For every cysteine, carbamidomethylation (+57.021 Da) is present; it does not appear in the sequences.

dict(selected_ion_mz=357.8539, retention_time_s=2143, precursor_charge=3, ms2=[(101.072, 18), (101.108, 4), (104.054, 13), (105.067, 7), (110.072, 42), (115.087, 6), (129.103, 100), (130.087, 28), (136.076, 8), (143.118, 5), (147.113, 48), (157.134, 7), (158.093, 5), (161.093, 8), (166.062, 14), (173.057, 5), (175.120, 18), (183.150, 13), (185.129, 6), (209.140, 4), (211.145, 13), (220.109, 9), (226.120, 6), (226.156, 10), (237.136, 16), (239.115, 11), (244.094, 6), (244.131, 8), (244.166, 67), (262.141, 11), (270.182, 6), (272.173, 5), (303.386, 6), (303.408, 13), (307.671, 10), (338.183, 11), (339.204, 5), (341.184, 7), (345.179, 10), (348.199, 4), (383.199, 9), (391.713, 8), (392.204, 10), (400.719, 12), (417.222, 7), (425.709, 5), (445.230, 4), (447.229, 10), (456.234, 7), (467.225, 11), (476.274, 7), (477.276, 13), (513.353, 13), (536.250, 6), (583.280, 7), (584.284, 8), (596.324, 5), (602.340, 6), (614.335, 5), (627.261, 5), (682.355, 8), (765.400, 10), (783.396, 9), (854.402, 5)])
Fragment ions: 161.093 is y2 +AA, 345.179 is b3 +KTD, 682.355 is b6 +VTH, 783.396 is b7 +T, 392.204 is b7 2+, 456.234 is b8 2+ +Q, 383.199 is b7-H2O 2+, 447.229 is b8-H2O 2+, 101.108 is a1, 101.072 is immonium Q, 110.072 is immonium H
Best match: KTDVTHTQAA
P(correct): 40%

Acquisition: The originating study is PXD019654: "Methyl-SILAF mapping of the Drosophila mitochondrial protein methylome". The sample was obtained from Drosophila melanogaster. The enzyme used for digestion was trypsin. Acquired with HCD fragmentation.